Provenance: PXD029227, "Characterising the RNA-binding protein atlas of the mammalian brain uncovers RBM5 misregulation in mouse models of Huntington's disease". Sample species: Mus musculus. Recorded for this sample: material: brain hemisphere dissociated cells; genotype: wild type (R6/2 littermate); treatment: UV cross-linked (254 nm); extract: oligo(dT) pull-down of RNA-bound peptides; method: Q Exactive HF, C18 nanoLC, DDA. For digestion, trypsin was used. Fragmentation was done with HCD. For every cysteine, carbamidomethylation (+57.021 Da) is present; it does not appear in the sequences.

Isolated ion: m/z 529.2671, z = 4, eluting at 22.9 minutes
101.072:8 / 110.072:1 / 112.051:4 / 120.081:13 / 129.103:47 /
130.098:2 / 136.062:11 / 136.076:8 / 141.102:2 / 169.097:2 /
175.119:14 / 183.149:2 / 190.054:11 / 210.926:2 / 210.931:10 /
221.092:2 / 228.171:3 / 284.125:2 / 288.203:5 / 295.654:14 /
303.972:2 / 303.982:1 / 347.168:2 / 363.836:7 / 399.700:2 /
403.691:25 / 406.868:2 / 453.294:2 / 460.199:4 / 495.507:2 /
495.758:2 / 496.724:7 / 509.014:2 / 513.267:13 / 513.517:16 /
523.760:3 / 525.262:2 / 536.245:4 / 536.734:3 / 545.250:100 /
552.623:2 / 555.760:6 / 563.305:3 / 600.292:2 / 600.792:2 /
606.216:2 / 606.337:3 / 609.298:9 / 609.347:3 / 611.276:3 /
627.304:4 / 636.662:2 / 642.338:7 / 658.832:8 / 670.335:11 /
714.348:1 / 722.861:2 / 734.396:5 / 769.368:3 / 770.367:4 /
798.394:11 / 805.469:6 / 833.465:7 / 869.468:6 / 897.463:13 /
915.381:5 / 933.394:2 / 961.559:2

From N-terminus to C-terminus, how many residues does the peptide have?
A total of 18 residues.

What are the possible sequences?
1. [Acetyl]-M[Oxidation]NRPIQVKPADSESRGDR (99%)

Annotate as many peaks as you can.
y10++: 545.250
y7++: 403.691
parent-CH4SO++++ M+1: 513.517
y5++: 295.654
y1: 175.119
parent-CH4SO++++: 513.267
b7: 897.463
b6: 798.394
b5: 670.335
b1: 190.054
y11++: 609.298
y12++: 658.832
imm. Q: 101.072
y17+++: 642.338
b7-CH4SO: 833.465
y10+++: 363.836
y9++: 496.724
a7: 869.468
b6-CH4SO: 734.396
b3: 460.199
y10-H2O++: 536.245
internal VK: 228.171
y10-NH3++: 536.734
b5-CH4SO: 606.337
b8-CH4SO: 961.559
internal PA-CO: 141.102
b6++: 399.700
y3: 347.168
internal PA: 169.097
internal PAD: 284.125
y13++: 722.861
y11-H2O++ M+1: 600.792
y11-H2O++: 600.292
y13-NH3++: 714.348

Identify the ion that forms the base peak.
You are looking at y10++ at m/z 545.250, which corresponds to the last 10 residues (PADSESRGDR), charge 2+.